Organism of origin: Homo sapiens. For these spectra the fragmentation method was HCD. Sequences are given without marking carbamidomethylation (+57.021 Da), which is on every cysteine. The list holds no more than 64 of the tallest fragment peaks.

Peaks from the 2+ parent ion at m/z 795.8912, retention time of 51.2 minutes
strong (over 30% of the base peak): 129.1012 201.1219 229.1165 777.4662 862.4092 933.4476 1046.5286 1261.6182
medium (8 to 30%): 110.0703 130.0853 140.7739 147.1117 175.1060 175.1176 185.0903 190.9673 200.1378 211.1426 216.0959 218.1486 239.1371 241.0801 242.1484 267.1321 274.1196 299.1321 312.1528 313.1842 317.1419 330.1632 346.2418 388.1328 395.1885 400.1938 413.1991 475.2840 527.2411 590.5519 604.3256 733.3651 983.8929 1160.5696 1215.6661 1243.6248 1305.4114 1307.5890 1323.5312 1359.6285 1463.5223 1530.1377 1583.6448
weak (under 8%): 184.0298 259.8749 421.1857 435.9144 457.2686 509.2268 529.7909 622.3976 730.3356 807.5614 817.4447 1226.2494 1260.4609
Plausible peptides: {"DLTTNLAEEEEKAK": "99%"}
Modifications: none
Chemical formula: C66H111N17O28
Calculated mass: 1589.7784 Da
Matched intensity: 59%
Bonds covered: 12 of 13
From protein: Myosin-11 (MYH11, P35749)
Species: Homo sapiens
Neutral mass: 1589.768 Da
Order not shown by the fragments: D1-L2
Labelled peaks: 129.1012 y1-18; 130.0853 y1-17; 147.1117 y1; 200.1378 y2-18; 201.1219 a2; 216.0959 internal TN; 218.1486 y2; 229.1165 b2; 299.1321 internal TTN-18; 312.1528 b3-18; 317.1419 internal TTN; 330.1632 b3; 346.2418 y3; 388.1328 internal EEE; 413.1991 b4-18; 457.2686 y4-18; 475.2840 y4; 527.2411 b5-18; 604.3256 y5; 733.3651 y6; 862.4092 y7; 933.4476 y8; 1046.5286 y9; 1160.5696 y10; 1261.6182 y11